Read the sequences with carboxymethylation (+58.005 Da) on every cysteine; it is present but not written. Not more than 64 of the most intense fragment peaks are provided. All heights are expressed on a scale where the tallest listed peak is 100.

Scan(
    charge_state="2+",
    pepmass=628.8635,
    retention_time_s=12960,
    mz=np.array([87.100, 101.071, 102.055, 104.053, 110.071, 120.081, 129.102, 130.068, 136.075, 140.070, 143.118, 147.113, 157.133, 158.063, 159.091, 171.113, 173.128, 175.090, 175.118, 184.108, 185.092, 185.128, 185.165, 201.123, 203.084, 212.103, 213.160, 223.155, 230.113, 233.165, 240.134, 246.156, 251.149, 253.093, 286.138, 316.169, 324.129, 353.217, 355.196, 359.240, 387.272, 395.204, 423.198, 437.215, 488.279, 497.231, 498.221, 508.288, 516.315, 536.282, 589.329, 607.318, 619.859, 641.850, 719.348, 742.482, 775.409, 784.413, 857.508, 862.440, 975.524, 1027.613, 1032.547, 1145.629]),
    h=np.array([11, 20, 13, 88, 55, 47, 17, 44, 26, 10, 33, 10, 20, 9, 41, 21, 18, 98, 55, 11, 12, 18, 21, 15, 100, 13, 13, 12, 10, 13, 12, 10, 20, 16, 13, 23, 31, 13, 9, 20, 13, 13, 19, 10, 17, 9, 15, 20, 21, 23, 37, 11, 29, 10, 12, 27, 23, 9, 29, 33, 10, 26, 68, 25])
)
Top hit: QTGLDLLEIVR [very high, 99%]
Modified residues: none
Precursor error: -0.9 ppm
Share of listed intensity explained: 18%
Backbone bonds with an ion: 6 of 10
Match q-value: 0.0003
Protein match: 2',3'-cyclic-nucleotide 3'-phosphodiesterase (CNP, A0A8I3X301)
Peptide ends: one end was not made by the enzyme
Order not shown by the fragments: Q1-T2, G3-L4, I9-V10
Peak labels: 101.071 [a1]; 102.055 [imm(E)]; 175.118 [y1]; 212.103 [b2-H2O]; 230.113 [b2]; 387.272 [y3]; 497.231 [b5-H2O]; 498.221 [b5-NH3]; 516.315 [y4]; 619.859 [prec-H2O^2]; 742.482 [y6]; 857.508 [y7]; 1027.613 [y9]

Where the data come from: The study's record names Callithrix jacchus and Mus musculus. Experimental condition: health: normal; time: adult; extract: postsynaptic density fraction. Proteins were cut into peptides with trypsin. The mass spectrometer used was Q Exactive HF-X, with HCD as the fragmentation method.